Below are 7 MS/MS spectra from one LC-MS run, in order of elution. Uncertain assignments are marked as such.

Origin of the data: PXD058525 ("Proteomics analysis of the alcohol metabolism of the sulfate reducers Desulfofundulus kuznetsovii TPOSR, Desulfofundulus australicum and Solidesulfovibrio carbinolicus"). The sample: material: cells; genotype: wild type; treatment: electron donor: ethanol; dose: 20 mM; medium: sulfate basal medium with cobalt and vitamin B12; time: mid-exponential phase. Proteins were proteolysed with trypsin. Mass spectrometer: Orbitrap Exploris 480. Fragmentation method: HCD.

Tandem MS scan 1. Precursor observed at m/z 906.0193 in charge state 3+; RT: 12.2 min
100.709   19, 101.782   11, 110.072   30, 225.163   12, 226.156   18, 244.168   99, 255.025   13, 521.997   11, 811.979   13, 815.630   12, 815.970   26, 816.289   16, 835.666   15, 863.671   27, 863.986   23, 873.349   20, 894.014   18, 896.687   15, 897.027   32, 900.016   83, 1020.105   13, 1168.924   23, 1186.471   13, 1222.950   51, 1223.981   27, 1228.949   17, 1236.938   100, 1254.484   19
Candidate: no confident match
Neutral mass: 2715.036 Da

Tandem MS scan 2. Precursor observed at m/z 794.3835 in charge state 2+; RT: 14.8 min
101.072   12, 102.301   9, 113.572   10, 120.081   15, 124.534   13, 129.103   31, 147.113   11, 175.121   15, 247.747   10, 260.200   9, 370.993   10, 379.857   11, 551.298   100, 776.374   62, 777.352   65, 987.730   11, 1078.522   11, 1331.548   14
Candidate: not identified
Neutral mass: 1586.752 Da

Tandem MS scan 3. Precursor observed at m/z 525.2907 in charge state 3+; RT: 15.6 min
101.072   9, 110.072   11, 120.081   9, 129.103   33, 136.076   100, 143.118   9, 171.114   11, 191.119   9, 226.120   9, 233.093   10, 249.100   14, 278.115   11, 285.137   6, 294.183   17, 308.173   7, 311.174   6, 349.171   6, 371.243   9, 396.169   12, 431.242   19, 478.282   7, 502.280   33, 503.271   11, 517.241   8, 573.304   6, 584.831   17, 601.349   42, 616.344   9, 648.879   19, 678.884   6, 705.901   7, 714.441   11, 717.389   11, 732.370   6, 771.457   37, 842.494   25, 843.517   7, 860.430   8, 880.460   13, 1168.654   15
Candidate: FVDRVDAGRQLAAR
Confidence in the match: 25%
Neutral mass: 1572.850 Da
Peak identities: 771.457 (y7), 842.494 (y8), 714.441 (y6), 120.081 (immonium F), 101.072 (immonium Q), 860.430 (b8), 732.370 (b6)

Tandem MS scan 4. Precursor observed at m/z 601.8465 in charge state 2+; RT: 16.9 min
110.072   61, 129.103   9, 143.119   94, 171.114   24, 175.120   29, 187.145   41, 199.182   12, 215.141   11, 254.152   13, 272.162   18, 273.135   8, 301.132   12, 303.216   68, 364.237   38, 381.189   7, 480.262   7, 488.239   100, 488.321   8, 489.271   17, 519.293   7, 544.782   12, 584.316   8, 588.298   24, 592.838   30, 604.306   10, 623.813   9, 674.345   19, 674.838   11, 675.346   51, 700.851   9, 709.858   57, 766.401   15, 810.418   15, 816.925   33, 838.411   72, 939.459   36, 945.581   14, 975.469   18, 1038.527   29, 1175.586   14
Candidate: EQSEKILSLR
Confidence in the match: 50%
Neutral mass: 1201.678 Da
Peak identities: 592.838 (parent-H2O 2+), 175.120 (y1), 945.581 (y8), 488.321 (y4)
Likely also present: GITIATAHVEYQTDKR [z=3] - 171.114 (b2), 272.162 (b3), 303.216 (y2), 939.459 (y7), 1038.527 (y8), 1175.586 (y9)

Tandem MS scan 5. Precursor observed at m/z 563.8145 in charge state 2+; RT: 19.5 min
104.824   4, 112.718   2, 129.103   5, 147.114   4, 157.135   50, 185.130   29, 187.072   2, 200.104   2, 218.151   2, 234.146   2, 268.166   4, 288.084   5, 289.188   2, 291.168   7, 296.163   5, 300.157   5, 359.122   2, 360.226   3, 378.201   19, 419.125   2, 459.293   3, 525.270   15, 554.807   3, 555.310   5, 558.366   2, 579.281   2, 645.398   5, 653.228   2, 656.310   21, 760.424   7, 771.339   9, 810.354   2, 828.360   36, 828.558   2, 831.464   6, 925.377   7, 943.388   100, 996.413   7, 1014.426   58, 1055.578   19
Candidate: not identified
Neutral mass: 1125.614 Da
Part of the spectrum fits: LADGDMFSGSK [z=2] - 147.114 (y1), 185.130 (b2), 234.146 (y2), 291.168 (y3), 300.157 (b3), 378.201 (y4), 525.270 (y5), 656.310 (y6), 771.339 (y7), 828.360 (y8), 943.388 (y9), 1014.426 (y10)

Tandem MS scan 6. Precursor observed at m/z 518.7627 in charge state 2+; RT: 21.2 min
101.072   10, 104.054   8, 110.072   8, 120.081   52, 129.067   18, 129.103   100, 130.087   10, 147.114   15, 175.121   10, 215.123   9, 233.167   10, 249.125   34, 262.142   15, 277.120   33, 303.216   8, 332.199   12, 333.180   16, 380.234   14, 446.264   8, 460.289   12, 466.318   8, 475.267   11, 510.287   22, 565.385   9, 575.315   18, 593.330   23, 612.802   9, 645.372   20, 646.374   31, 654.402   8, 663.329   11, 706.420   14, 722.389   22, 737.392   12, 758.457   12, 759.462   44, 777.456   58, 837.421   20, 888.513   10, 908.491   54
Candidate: GAADFDTLAR
Confidence in the match: 95%
Bond coverage: 6 of 9
Protein match: Phosphodiesterase (C3Y92_16880, A0A4P6HPW8)
Neutral mass: 1035.511 Da
Peak identities: 120.081 (immonium F), 722.389 (y6), 837.421 (y7), 129.067 (b2), 575.315 (y5), 460.289 (y4), 101.072 (a2), 175.121 (y1)
Likely also present: KMAIFLADK [z=2] - 147.114 (y1), 262.142 (y2), 333.180 (y3), 446.264 (y4), 593.330 (y5), 706.420 (y6), 777.456 (y7)

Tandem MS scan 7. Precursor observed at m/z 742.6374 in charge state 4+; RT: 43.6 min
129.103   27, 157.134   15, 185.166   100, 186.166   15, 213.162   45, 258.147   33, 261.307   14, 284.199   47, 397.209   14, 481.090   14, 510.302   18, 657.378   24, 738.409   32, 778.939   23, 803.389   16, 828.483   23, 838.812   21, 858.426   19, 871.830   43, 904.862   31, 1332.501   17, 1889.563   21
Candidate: unassigned
Neutral mass: 2966.520 Da